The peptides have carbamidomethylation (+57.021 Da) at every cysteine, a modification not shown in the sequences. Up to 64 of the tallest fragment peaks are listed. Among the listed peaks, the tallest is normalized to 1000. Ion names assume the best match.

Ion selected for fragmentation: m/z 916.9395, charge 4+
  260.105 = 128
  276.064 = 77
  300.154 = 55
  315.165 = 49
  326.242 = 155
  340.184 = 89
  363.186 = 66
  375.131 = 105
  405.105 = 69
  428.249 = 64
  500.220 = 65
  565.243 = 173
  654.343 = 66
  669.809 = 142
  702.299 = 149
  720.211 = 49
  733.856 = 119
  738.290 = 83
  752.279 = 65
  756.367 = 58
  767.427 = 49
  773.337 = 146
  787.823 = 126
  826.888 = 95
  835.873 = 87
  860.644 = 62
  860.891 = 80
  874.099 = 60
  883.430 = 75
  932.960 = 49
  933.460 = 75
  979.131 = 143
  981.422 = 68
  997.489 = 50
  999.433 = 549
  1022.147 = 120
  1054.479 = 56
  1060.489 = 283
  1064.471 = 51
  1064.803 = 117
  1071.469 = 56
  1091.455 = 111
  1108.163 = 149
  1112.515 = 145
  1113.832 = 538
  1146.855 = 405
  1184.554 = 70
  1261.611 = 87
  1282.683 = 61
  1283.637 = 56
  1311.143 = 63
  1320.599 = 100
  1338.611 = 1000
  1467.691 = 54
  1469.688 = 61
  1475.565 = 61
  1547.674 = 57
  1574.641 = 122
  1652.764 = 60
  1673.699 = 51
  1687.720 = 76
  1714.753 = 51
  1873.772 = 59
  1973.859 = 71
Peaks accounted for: 363.186 = y3; 565.243 = y5; 702.299 = y6; 773.337 = y7; 999.433 = y9; 500.220 = y9^2; 1112.515 = y10; 1338.611 = y12; 669.809 = y12^2; 733.856 = y13^2; 1652.764 = y15; 826.888 = y15^2; 883.430 = y16^2; 932.960 = y17^2; 997.489 = y18^2; 874.099 = y23^3; 979.131 = y26^3; 1022.147 = y27^3; 1060.489 = y28^3; 1113.832 = y29^3; 1146.855 = y30^3; 1184.554 = y31^3; 326.242 = b3; 981.422 = y9-18; 1320.599 = y12-18; 260.105 = int VC; 276.064 = int CD; 300.154 = int LGE; 315.165 = int GEK; 340.184 = int PEL; 375.131 = int VCD; 405.105 = int CDE; 428.249 = int LGEK; 756.367 = int PERMLE; 933.460 = y17^2 M+1
Call: LLVCDEGEEPERMLEVLGEKPELPEAHSDDTK
Match confidence: 99%
Chemical formula: C155H250N40O58S2
Bonds covered: 19 of 31
Protein: Gelsolin (GSN, A0A671U3D8)
Residues: 259-290
Species: Sparus aurata
Neutral mass: 3663.729 Da
Residues whose order the peaks leave open: G7-E9, P10-L14, G18-E19, P21-E22, P24-E25, S28-D29, D30-K32

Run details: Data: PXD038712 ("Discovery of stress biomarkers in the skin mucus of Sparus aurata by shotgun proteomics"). The sample under study is from Sparus aurata. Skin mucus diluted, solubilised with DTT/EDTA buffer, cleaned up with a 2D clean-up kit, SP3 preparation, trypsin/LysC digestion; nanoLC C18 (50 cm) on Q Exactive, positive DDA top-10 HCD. The sample: material: skin mucus; treatment: hypoxia. The proteins were cleaved with trypsin. Measured on Q Exactive.